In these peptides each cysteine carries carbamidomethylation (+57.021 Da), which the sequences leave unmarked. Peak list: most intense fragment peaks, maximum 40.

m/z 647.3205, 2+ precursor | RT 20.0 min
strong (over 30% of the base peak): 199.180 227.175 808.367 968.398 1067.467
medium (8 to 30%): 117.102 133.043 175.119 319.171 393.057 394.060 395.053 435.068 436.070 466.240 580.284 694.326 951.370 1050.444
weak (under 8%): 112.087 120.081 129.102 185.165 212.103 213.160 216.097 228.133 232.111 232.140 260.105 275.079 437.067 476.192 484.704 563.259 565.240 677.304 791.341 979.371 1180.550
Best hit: IIVCNNNFSGR (secure)
PTMs: only the fixed ones
Formula: C54H88N18O17S
Theoretical neutral mass: 1292.6296 Da
Precursor mass error: -2.4 ppm
Bond coverage: 10 of 10
Source protein: Ornithine aminotransferase (OAT, Q6LFH8)
Species: Plasmodium falciparum
Measured neutral mass: 1292.626 Da
Order not fixed by the main ion series: none
Peak annotations:
immonium R-NH3	112.087
immonium F	120.081
immonium C(cam)	133.043
y1	175.119
internal IV-CO	185.165
a2	199.180
internal IV	213.160
b2	227.175
internal VC-CO	232.111
y2	232.140
internal VC	260.105
internal CN	275.079
y3	319.171
y4	466.240
y8-NH3^2	476.192
y8^2	484.704
y5-NH3	563.259
y5	580.284
y6-NH3	677.304
y6	694.326
y7-NH3	791.341
y7	808.367
y8-NH3	951.370
y8	968.398
y9-NH3	1050.444
y9	1067.467
y10	1180.550

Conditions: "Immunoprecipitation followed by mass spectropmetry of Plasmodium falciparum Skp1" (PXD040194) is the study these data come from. Taxonomy: Plasmodium falciparum 3D7. Digestion enzyme: trypsin. The fragmentation method was HCD, and the measurements were made on Q Exactive HF.